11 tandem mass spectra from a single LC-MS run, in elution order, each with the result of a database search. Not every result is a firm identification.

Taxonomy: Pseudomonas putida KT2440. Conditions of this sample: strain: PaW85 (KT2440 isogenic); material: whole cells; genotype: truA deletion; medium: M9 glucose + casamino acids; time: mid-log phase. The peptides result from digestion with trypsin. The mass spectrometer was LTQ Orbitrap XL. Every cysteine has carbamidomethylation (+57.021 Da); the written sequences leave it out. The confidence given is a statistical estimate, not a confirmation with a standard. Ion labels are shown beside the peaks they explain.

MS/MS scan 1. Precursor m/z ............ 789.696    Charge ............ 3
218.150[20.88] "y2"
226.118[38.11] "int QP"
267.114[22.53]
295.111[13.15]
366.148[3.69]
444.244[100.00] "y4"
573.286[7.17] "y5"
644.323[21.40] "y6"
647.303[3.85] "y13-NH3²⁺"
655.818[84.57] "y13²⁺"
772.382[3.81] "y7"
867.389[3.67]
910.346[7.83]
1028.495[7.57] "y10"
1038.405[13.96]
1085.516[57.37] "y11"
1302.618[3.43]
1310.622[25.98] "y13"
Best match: M(ox)YAEQSAEQPQGGAQQAEPEAK as its M+3 isotope
Confidence: 0.85
Backbone bonds with an ion: 8 of 21

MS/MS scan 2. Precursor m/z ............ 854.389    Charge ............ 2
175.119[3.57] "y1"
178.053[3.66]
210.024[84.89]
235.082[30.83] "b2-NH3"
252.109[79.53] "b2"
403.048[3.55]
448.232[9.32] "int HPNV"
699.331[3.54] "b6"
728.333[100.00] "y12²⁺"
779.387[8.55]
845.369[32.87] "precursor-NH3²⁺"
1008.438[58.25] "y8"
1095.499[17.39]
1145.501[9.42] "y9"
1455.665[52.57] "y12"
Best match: NHPNVHPNMTCMVR as its M+1 isotope
Confidence: 0.90
Backbone bonds with an ion: 4 of 13

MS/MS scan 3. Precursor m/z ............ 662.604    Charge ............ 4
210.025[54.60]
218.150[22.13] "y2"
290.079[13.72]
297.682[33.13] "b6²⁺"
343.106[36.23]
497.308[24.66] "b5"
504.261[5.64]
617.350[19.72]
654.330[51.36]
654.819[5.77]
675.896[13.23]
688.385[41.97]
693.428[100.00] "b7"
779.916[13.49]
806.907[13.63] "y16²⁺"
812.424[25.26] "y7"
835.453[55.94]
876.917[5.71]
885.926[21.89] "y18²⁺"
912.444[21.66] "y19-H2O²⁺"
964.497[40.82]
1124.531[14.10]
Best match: SAKPIPVIAGTGANSTAEAVHLTQN(deam)AK
Confidence: 0.75
Alternative assignments: SAKPIPVIAGTGANSTAEAVHLTQ(deam)NAK (prob. 0.15)
Too few site-determining ions to place the modification firmly.

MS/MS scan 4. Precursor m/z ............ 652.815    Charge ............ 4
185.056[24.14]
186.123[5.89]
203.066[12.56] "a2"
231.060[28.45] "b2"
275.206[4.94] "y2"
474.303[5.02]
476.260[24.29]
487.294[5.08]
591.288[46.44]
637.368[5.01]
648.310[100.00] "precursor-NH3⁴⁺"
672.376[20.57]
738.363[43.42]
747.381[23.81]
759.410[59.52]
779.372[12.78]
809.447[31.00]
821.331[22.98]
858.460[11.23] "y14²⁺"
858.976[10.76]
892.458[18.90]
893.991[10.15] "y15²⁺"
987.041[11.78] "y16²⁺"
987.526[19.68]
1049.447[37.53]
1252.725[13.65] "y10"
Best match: DDGSMQ(deam)WAYDGKPLYTFIKDKK as its M+1 isotope
Confidence: 0.65
Alternative assignments: DDGSMQWAYDGKPLYTFIKDKK as its M+2 isotope (prob. 0.20)
Either deamidation, or the instrument picked a heavier isotope.

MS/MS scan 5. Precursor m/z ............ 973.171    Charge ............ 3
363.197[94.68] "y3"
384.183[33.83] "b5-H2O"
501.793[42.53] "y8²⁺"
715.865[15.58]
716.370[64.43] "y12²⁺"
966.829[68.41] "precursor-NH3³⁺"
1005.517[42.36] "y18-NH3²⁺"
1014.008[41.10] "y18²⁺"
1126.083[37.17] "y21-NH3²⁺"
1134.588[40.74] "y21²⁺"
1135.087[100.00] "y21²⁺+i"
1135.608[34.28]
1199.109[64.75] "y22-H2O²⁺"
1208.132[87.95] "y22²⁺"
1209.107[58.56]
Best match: VSAGSVFGALPLNVGDQADDRRLVDSTR as its M+2 isotope
Confidence: 0.60

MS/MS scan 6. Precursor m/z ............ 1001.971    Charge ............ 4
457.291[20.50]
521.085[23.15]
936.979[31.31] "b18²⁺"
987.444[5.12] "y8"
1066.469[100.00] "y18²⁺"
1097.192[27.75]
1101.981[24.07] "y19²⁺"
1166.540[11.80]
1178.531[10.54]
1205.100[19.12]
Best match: AGVMLEDGPAKFTDIQKAPGGEGFNHWYHCVVMEGR as its M+1 isotope
Confidence: 0.60

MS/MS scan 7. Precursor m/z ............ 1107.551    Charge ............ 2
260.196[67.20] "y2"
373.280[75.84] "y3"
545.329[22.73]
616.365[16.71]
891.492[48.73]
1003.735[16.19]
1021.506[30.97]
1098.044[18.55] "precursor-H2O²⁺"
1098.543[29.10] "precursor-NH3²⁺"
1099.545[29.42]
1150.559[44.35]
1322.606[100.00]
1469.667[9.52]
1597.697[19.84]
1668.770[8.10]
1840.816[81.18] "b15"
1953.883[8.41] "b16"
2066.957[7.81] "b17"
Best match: YASSYFDQLHEWALELIK as its M+1 isotope
Confidence: 0.30

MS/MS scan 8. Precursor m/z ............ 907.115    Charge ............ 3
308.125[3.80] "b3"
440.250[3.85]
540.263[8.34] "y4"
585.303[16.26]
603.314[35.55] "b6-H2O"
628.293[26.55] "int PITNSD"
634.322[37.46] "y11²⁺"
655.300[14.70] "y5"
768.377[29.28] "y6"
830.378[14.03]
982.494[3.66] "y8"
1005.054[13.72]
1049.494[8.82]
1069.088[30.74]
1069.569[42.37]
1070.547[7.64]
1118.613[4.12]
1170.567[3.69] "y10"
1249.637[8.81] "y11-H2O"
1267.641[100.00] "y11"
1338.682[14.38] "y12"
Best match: GYSLTVPITNSDMAPTSTILDETYK as its M+2 isotope
Confidence: 0.70
Alternative assignments: GYSLTVPITNADM(ox)APTSTILDETYK as its M+2 isotope (prob. 0.10); GYSLTVPITN(deam)SDMAPTSTILDETYK as its M+1 isotope (prob. 0.05)

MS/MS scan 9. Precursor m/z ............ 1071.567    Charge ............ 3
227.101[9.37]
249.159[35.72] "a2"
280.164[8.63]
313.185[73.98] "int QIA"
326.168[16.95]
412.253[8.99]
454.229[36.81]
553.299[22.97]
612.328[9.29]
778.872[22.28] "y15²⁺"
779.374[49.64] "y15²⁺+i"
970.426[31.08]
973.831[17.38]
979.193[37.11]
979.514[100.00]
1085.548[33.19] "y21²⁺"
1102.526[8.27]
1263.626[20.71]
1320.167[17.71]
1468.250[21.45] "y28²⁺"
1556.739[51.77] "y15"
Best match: LYPSILNQIAIAKTEPGDENNQDISALVGK as its M+1 isotope
Confidence: 0.35
Alternative assignments: LYPSILN(deam)QIAIAKTEPGDENNQDISALVGK (prob. 0.20); LYPSILNQ(deam)IAIAKTEPGDENNQDISALVGK (prob. 0.05)

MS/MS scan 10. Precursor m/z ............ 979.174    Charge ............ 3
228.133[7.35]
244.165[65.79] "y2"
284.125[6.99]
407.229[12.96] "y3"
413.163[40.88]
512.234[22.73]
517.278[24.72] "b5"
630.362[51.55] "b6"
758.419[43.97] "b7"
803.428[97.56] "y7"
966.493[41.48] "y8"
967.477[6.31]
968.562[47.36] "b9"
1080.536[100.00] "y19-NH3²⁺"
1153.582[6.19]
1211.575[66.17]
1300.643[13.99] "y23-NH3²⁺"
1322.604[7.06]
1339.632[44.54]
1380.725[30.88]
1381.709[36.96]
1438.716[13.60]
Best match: FGLQAIQPLADAEVVEMRYPVEAYPK as its M+1 isotope
Confidence: 0.90
Backbone bonds with an ion: 8 of 25

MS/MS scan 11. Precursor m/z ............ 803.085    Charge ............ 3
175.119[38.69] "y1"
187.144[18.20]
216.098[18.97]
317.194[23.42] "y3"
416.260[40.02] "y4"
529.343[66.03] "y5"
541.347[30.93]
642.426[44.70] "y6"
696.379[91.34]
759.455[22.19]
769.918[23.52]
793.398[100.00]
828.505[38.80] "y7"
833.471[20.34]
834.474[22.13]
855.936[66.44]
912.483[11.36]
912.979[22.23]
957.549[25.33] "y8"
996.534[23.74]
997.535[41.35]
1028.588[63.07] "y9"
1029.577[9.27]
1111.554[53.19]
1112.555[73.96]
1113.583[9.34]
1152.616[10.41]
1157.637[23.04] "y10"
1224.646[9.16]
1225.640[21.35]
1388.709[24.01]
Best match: LSGCKDFVTAGLEAEWLLVAAR as its M+1 isotope
Confidence: 0.90
Backbone bonds with an ion: 9 of 21